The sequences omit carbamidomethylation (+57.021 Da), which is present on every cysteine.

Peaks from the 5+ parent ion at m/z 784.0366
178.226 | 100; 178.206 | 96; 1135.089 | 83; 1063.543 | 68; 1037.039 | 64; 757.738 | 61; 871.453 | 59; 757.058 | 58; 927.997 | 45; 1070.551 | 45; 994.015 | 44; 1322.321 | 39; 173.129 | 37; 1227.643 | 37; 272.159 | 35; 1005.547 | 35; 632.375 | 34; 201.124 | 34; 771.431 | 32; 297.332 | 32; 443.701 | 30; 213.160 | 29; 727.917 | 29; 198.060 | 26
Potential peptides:
- TVALK[GG]GPVTNAAILLAPVSMLSSDFRPSLPLPHFNK - low, 60%
Precursor neutral mass: 3915.147 Da
Annotation: a2 at 173.13, b2 at 201.12, b3 at 272.16, y20+++ at 757.06, y15++ at 871.45, y16++ at 928.00, y18++ at 1037.04, y20++ at 1135.09

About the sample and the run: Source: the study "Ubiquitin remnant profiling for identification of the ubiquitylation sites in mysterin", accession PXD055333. This sample is of Homo sapiens origin. Digestion of the proteins employed trypsin. Spectra were acquired by HCD fragmentation; the instrument was Orbitrap Fusion Lumos.